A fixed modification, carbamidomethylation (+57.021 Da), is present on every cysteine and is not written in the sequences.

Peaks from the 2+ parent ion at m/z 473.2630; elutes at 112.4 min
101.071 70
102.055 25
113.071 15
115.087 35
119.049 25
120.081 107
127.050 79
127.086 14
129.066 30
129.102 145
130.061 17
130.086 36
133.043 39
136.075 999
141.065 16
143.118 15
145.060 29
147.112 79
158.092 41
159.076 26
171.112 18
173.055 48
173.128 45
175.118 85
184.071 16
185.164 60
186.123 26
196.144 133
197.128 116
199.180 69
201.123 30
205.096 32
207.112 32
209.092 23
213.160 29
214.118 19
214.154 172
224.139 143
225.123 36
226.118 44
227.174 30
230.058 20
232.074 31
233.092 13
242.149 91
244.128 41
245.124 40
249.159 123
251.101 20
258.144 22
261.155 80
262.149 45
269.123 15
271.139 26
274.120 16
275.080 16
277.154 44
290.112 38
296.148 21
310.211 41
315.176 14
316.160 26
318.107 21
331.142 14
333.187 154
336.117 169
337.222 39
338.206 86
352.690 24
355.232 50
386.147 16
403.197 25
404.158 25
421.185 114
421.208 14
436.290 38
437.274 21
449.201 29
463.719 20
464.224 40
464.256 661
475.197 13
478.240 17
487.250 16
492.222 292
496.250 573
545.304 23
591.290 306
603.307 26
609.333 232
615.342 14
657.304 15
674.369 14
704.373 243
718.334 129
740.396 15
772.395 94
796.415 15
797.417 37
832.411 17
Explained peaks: y1 +K 147.112, y2 +N 261.155, y3 +C 421.185, y4 +A 492.222, y5 +V 591.290, y5(2+) 296.148, y6 +I 704.373, y6(2+) 352.690, b2 +QL 242.149, b3 +I 355.232, y1-18 129.102, y1-17 130.086, y2-17 244.128, y3-17 404.158, y4-17 475.197, b2-18 224.139, b2-17 225.123, b3-18 337.222, b3-17 338.206, b4-18 436.290, b4-17 437.274, a1 101.071, a2 214.154, parent-18(2+) 464.256, internal VAC 331.142, immonium C(cam) 133.043
Best match: QLIVACNK (confidence 0.99)
Mods: only the fixed ones | Monoisotopic mass: 944.5113 Da | Mass error: +0.1 ppm | Explained intensity: 38% | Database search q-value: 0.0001 | Species: Brugia malayi | Neutral mass: 944.511 Da

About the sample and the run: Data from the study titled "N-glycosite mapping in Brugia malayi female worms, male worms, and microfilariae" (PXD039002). The sample was taken from Brugia malayi. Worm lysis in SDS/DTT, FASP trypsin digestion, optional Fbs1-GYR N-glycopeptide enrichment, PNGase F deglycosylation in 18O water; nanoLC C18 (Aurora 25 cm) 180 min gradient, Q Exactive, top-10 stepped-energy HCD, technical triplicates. Protease used: trypsin. Source instrument: Q Exactive.